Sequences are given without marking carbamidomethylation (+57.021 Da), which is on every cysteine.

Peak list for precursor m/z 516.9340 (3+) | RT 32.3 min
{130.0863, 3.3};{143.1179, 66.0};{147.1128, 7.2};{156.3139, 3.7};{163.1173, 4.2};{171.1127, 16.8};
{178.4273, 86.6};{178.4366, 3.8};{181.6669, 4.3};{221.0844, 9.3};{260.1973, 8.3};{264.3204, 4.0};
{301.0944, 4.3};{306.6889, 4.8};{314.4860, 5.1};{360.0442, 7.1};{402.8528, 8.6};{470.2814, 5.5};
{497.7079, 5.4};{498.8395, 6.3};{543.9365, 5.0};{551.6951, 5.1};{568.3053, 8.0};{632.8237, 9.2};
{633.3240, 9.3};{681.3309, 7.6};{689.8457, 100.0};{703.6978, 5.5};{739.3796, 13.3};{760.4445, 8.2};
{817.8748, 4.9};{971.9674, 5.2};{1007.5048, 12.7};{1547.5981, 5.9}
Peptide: AVNEKSCNCLLLK (99%)
PTMs: only the fixed ones
Elemental formula: C64H113N19O21S2
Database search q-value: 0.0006
Observed mass: 1547.780 Da
Residues whose order the peaks leave open: S6-C7, N8-L11
Annotated peaks: 130.0863 -> y1-NH3+, 143.1179 -> a2+, 147.1128 -> y1+, 171.1127 -> b2+, 260.1973 -> y2+, 568.3053 -> y9++, 632.8237 -> y10++, 633.3240 -> y10++ isotope, 681.3309 -> y11-NH3++, 689.8457 -> y11++, 739.3796 -> y12++, 760.4445 -> y6+, 1007.5048 -> y8+

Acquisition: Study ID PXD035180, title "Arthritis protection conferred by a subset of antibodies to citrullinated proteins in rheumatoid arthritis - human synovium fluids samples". The specimen is from Homo sapiens. Sample conditions: material: synovial fluid, immunoprecipitated; clinical group: rheumatoid arthritis. Enzymatic digestion was performed using trypsin. Peptides were fragmented with HCD and the spectra were recorded on Orbitrap Fusion Lumos.